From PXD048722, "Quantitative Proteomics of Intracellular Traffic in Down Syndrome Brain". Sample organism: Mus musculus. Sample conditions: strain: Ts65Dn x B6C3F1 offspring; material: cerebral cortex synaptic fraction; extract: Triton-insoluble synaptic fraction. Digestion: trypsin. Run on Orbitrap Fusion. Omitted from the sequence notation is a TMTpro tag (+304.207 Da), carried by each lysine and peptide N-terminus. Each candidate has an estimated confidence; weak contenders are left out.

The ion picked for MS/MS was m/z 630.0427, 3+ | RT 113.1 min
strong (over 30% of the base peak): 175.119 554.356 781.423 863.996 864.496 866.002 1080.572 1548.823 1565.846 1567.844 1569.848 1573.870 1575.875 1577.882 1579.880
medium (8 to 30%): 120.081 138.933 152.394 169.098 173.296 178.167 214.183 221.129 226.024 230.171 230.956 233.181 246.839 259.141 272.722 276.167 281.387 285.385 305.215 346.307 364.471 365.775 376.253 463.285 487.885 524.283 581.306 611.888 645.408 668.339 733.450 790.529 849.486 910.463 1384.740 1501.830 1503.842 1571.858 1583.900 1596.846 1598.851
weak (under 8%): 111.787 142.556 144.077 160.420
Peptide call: AKGLEISGTFTR, probability 99%
Mods: only the fixed ones
Elemental formula: C72[13C]14H144N18[15N]4O24
Precursor mass error: -0.6 ppm
Cleavages seen: 10 of 11
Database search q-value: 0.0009
Protein match: AP-1 complex subunit beta-1 (Ap1b1, O35643)
Residues: 726-737
Organism: Mus musculus
Precursor neutral mass: 1887.106 Da
Explained peaks:
120.081 → imm F
175.119 → y1
259.141 → y2-NH3
276.167 → y2
305.215 → whole tag
376.253 → b1
524.283 → y4
554.356 → b5 2+
581.306 → y5
645.408 → b7-H2O 2+
668.339 → y6
733.450 → b9 2+
781.423 → y7
910.463 → y8
1080.572 → y10